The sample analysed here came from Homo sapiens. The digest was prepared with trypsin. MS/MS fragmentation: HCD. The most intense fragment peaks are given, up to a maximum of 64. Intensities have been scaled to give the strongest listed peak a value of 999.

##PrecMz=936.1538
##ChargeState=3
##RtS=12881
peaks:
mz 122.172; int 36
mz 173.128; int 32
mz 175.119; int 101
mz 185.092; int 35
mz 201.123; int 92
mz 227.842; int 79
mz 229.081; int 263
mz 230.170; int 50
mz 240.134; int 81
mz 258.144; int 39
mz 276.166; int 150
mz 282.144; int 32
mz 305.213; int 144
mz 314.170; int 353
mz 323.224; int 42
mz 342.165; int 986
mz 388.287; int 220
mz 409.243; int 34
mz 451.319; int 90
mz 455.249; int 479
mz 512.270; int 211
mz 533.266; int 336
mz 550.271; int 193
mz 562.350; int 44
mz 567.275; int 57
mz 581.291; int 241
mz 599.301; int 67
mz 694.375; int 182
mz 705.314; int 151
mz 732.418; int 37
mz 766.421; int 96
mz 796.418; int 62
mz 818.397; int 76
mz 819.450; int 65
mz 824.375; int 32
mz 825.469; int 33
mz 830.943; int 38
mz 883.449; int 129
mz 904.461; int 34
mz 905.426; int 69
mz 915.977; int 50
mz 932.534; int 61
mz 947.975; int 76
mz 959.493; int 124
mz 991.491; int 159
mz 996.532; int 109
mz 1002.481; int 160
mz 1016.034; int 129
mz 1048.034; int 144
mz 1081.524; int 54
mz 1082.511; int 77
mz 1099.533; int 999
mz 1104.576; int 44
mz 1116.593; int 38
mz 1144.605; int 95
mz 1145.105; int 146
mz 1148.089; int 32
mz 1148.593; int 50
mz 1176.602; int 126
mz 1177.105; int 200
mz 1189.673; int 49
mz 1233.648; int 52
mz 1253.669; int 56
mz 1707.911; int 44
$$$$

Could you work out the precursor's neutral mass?
Using (m/z − 1.00728) × 3, the mass is 2805.440 Da.

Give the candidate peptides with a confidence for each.
1. [Acetyl]-ADLLGSILSSM[Oxidation]EK[TMTpro]PPSLGDQETR (confidence 99%)

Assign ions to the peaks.
173.128 [internal SI-CO], 175.119 [y1], 185.092 [internal PS], 201.123 [internal SI], 229.081 [b2], 240.134 [internal LGS-H2O], 258.144 [internal LGS], 276.166 [y2], 282.144 [internal PPS], 305.213 [whole tag], 314.170 [a3], 342.165 [b3], 455.249 [b4], 512.270 [b5], 533.266 [y4], 550.271 [y10(2+)], 562.350 [internal EK[TMTpro]], 567.275 [internal PPSLGD], 581.291 [b6-H2O], 599.301 [b6], 694.375 [b7-H2O], 705.314 [y6], 766.421 [y11(2+)], 796.418 [internal SM[Oxidation]EK[TMTpro]], 818.397 [y7], 825.469 [b8], 830.943 [y12(2+)], 904.461 [y13(2+)], 905.426 [y8], 915.977 [y14-CH4SO(2+)], 947.975 [y14(2+)], 959.493 [y15-CH4SO(2+)], 991.491 [y15(2+)], 1002.481 [y9], 1016.034 [y16-CH4SO(2+)], 1048.034 [y16(2+)], 1081.524 [y10-H2O], 1082.511 [y10-NH3], 1099.533 [y10], 1104.576 [y17(2+)], 1144.605 [y19-CH4SO(2+)], 1145.105 [y19-CH4SO(2+)+i], 1148.089 [y18(2+)], 1148.593 [y18(2+)+i], 1176.602 [y19(2+)], 1177.105 [y19(2+)+i], 1707.911 [b13]